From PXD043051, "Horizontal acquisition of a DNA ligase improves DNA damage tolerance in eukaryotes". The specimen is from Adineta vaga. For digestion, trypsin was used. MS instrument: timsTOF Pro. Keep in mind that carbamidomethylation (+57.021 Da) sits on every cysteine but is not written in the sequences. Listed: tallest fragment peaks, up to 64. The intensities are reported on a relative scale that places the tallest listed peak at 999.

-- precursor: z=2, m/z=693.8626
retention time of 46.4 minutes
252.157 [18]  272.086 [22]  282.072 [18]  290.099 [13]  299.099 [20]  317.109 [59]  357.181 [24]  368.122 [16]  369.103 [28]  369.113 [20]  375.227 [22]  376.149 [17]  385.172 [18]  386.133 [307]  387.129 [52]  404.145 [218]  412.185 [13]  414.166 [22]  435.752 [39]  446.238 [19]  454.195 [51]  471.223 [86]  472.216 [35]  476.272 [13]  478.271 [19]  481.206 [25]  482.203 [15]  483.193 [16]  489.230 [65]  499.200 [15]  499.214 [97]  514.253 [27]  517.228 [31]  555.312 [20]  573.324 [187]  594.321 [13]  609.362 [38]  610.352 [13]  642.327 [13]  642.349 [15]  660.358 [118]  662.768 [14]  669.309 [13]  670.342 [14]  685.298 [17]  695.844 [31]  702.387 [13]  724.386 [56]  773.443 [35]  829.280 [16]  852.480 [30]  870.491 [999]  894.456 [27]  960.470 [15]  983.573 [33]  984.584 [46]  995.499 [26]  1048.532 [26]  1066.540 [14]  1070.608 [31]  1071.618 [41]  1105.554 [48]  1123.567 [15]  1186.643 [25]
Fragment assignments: y8 870.491 | y5 573.324 | y6 660.358 | b5-H2O 499.214 | a5 489.230 | b3 317.109 | y10 isotope 1071.618 | y8^2+ 435.752 | PLSPTL internal 609.362 | y7 773.443 | y10 1070.608 | b5 517.228 | y8-H2O 852.480 | y3 375.227 | y5-H2O 555.312 | b3-H2O 299.099 | y6-H2O 642.349 | y4 476.272
Best candidate: NSDTVPLSPTLDK [99%]
Calculated monoisotopic mass: 1385.7038 Da; Share of listed intensity explained: 54%; Protein match: Serine/threonine-protein phosphatase 2A activator (BJG266_LOCUS3145, A0A814XYN9); Position in protein: 54-66